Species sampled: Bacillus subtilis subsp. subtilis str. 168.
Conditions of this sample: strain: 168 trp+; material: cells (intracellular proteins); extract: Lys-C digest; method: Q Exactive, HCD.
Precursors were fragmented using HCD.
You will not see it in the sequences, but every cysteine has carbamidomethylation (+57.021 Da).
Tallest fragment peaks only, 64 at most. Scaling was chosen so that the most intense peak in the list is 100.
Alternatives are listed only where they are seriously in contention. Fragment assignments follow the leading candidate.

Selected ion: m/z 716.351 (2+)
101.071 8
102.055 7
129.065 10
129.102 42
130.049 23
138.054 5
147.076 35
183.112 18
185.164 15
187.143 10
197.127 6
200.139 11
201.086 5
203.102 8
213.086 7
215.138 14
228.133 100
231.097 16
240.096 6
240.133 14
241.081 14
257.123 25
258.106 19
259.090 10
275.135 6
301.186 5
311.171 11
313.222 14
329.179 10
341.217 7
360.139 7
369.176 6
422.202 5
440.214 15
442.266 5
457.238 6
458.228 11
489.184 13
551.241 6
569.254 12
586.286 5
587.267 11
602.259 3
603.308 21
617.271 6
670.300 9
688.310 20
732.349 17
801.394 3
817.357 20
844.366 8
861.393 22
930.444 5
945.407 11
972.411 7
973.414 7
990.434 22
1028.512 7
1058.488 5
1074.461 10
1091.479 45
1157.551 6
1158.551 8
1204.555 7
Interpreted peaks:
a2	101.071
imm(E)	102.055
b2	129.065
y1-NH3	130.049
y1	147.076
internal-IT-CO	187.143
internal-IT-H2O	197.127
a3	200.139
internal-AE	201.086
internal-TE-CO	203.102
internal-TE-H2O	213.086
internal-IT	215.138
b3	228.133
internal-TE	231.097
internal-EE-H2O	241.081
y2-H2O	257.123
y2-NH3	258.106
internal-EE	259.090
y2	275.135
internal-EKA-H2O	311.171
a4	313.222
internal-EKA	329.179
b4	341.217
internal-TEE	360.139
b5	442.266
internal-KAEQ	457.238
internal-TEEE	489.184
y5-NH3	586.286
y5	603.308
y6	732.349
y7-NH3	844.366
y7	861.393
y8-NH3	973.414
y8	990.434
y9-NH3	1074.461
y9	1091.479
y10	1204.555
Peptide candidates:
1) AGVITEEEKAEQQ [99%]
Modifications: none | Formula: C59H98N16O25 | Calculated mass: 1430.6889 Da | Matched intensity: 67% | Cleavages seen: 9 of 12 | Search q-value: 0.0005 | From protein: UPF0291 protein YnzC (ynzC, O31818) | Location: 19-31 | Observed mass: 1430.687 Da | Peptide ends: one end was not made by the enzyme | Order not shown by the fragments: A1-G2, K9-E11